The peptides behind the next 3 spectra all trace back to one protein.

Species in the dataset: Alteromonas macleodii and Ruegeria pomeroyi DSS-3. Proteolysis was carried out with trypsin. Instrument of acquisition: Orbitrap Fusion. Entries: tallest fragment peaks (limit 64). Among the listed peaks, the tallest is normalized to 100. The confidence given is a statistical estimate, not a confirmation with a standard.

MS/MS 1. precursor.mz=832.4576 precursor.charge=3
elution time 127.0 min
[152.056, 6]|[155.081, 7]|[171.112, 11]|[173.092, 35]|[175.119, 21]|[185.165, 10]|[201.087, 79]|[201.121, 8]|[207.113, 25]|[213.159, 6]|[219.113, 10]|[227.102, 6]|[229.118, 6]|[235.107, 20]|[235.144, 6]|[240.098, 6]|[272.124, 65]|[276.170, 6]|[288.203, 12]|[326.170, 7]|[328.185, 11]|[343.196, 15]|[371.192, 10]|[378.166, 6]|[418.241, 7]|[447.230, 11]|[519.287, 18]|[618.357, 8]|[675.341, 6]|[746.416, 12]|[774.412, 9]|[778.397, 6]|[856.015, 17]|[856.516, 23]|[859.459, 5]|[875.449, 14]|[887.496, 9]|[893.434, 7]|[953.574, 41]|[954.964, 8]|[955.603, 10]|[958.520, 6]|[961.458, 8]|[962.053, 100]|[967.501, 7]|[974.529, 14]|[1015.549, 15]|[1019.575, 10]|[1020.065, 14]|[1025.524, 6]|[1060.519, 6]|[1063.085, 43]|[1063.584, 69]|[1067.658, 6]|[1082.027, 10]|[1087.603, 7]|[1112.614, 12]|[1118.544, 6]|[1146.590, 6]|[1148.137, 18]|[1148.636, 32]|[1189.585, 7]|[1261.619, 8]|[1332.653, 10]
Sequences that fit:
* AEAVSDPDLIRQLLVEQVTGSVR - 99%
Peak identities: 171.112 (int AV), 173.092 (a2), 175.119 (y1), 185.165 (int LV-CO), 201.087 (b2), 201.121 (int VT), 213.159 (int LV), 229.118 (int DL), 272.124 (b3), 326.170 (int PDL), 343.196 (a4), 371.192 (b4), 418.241 (y4), 519.287 (y5), 618.357 (y6), 746.416 (y7), 856.015 (y15++), 856.516 (y15++ M+1), 962.053 (y17++), 974.529 (y9), 1019.575 (y18++), 1063.085 (y19++), 1063.584 (y19++ M+1), 1087.603 (y10), 1112.614 (y20++), 1148.137 (y21++), 1148.636 (y21++ M+1)

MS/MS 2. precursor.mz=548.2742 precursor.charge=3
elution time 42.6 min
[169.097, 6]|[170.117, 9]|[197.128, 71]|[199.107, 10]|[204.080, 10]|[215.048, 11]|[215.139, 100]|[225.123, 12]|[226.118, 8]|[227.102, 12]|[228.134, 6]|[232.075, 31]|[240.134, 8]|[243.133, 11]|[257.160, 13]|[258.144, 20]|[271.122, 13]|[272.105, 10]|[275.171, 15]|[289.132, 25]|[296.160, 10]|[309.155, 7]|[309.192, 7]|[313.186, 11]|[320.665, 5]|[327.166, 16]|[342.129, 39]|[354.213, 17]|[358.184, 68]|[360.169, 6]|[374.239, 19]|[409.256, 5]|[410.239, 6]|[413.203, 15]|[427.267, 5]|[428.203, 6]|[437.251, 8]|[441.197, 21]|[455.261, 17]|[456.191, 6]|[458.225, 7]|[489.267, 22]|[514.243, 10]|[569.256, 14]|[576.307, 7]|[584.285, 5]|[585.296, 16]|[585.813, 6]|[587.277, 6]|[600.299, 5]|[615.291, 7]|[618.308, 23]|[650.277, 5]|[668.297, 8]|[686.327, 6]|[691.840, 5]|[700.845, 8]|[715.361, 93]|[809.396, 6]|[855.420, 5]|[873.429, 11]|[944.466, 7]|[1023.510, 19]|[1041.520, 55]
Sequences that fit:
* EIAC(cam)KPAGTPEDVQK - 99%
Peak identities: 169.097 (int PA), 199.107 (int TP), 204.080 (int AC(cam)-CO), 215.139 (a2), 225.123 (b2-H2O), 226.118 (int PAG), 227.102 (int PE), 228.134 (int VQ), 232.075 (int AC(cam)), 243.133 (b2), 257.160 (y2-H2O), 258.144 (y2-NH3), 275.171 (y2), 289.132 (int C(cam)K), 296.160 (b3-H2O), 327.166 (int PAGT), 342.129 (int PED), 354.213 (int KPAG), 358.184 (y6++), 360.169 (int AC(cam)K), 374.239 (y3), 441.197 (int PEDV), 456.191 (b4-H2O), 489.267 (y4), 569.256 (int PEDVQ), 576.307 (y11-H2O++), 584.285 (b5-H2O), 600.299 (y5-H2O), 618.308 (y5), 691.840 (y13-H2O++), 700.845 (y13++), 715.361 (y6), 809.396 (b8-H2O), 855.420 (y8-H2O), 873.429 (y8), 944.466 (y9), 1023.510 (y10-H2O), 1041.520 (y10)

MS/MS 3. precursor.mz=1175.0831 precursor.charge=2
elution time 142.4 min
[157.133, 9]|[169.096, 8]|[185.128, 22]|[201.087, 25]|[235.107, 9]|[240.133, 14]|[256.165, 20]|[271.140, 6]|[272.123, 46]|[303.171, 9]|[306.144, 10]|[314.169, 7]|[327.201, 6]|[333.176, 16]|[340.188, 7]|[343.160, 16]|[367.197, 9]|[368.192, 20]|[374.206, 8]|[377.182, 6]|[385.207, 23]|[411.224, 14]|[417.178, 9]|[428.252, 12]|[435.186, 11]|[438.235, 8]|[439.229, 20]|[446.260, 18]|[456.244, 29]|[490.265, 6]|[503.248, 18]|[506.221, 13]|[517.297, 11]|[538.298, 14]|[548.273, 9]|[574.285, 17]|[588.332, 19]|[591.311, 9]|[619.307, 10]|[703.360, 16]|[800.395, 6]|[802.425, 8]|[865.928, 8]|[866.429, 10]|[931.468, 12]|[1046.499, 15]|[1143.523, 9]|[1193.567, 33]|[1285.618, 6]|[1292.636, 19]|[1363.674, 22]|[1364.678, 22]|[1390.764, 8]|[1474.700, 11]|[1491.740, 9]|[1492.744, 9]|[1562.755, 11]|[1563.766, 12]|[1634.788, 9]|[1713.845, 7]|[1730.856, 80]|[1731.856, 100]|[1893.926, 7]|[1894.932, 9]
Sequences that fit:
* ALAEAYPAAQAVFDEVDAALGEK - 99%
Peak identities: 157.133 (a2), 169.096 (int PA), 185.128 (b2), 201.087 (int AE), 235.107 (int AY), 240.133 (int PAA), 256.165 (b3), 271.140 (int AAQ), 272.123 (int AEA), 314.169 (int LAE), 333.176 (y3), 367.197 (b4-H2O), 368.192 (int PAAQ), 385.207 (b4), 428.252 (y4-H2O), 435.186 (int AEAY), 438.235 (b5-H2O), 439.229 (int PAAQA), 446.260 (y4), 456.244 (b5), 517.297 (y5), 538.298 (int PAAQAV), 588.332 (y6), 591.311 (a6), 619.307 (b6), 703.360 (y7), 802.425 (y8), 865.928 (y17++), 866.429 (y17++ M+1), 931.468 (y9), 1046.499 (y10), 1193.567 (y11), 1292.636 (y12), 1363.674 (y13), 1364.678 (y13 M+1), 1474.700 (y14-NH3), 1491.740 (y14), 1492.744 (y14 M+1), 1562.755 (y15), 1563.766 (y15 M+1), 1730.856 (y17), 1731.856 (y17 M+1), 1893.926 (y18), 1894.932 (y18 M+1)

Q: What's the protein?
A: Malonyl CoA-acyl carrier protein transacylase (fabD, Q5LR55, Ruegeria pomeroyi).

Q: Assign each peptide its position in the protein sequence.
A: ALAEAYPAAQAVFDEVDAALGEK (20-42), AEAVSDPDLIRQLLVEQVTGSVR (235-257), EIACKPAGTPEDVQK (292-306).

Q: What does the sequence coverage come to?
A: They cover 20% of the protein, 61 of its 312 residues.